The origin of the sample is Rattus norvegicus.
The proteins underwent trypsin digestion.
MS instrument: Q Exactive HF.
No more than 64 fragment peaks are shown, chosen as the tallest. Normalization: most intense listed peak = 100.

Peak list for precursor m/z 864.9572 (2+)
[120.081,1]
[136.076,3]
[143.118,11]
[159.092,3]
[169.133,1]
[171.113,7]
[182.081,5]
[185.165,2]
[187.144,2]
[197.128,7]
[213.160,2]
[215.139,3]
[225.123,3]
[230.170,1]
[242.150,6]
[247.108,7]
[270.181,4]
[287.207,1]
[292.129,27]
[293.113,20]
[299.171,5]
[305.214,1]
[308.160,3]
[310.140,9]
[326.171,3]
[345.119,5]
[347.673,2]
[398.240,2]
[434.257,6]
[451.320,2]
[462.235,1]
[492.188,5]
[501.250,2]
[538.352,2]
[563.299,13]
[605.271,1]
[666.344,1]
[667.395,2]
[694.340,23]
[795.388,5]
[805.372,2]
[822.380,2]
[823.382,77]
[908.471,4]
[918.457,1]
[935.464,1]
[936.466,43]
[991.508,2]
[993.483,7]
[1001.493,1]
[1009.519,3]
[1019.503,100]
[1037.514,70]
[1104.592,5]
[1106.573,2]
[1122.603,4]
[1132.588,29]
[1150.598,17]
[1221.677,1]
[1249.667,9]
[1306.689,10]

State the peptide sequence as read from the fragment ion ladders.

The 2+ precursor ion, m/z 864.9572, has neutral mass 1727.900 Da.

Take a proton (1.007) as the start and read the b series from the N-terminus:
b1 434.257: +433.250 = E with the terminal +304.21
b2 563.299: +129.042 = E
b3 694.340: +131.041 = M
b4 823.382: +129.042 = E
b5 936.466: +113.084 = L/I
b6 1037.514: +101.048 = T
b7 1150.598: +113.084 = L/I
b8 1249.667: +99.069 = V
b9 1306.689: +57.022 = G
From: last b ion; to: whole peptide (MH+ - H2O); difference: 404.21 = a gap (residues unknown)

Putting the steps together: [TMTpro]-EEMELTLVG{404.21}. This is not a full sequence. Mass does not tell L from I, so L stands for either.

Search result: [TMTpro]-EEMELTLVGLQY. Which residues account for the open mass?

404.21 Da is LQY, whose residues add up to 404.206.
Peptide mass: 1727.898 Da (calculated).

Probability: 99%
Identified fragments:
182.081 → y1
310.140 → y2
434.257 → b1
563.299 → b2
694.340 → b3
823.382 → b4
936.466 → b5
1037.514 → b6
1150.598 → b7
1249.667 → b8
1306.689 → b9
292.129 → y2-H2O
293.113 → y2-NH3
462.235 → y4-H2O
805.372 → b4-H2O
918.457 → b5-H2O
1019.503 → b6-H2O
1132.588 → b7-H2O
666.344 → a3
795.388 → a4
908.471 → a5
1009.519 → a6
1122.603 → a7
1221.677 → a8
143.118 → int(GL-CO)
171.113 → int(GL)
185.165 → int(LV-CO)
187.144 → int(LT-CO)
197.128 → int(LT-H2O)
213.160 → int(LV)
215.139 → int(LT)
242.150 → int(LQ)
270.181 → int(LVG)
299.171 → int(GLQ)
398.240 → int(VGLQ)
136.076 → imm(Y)
305.214 → intact tag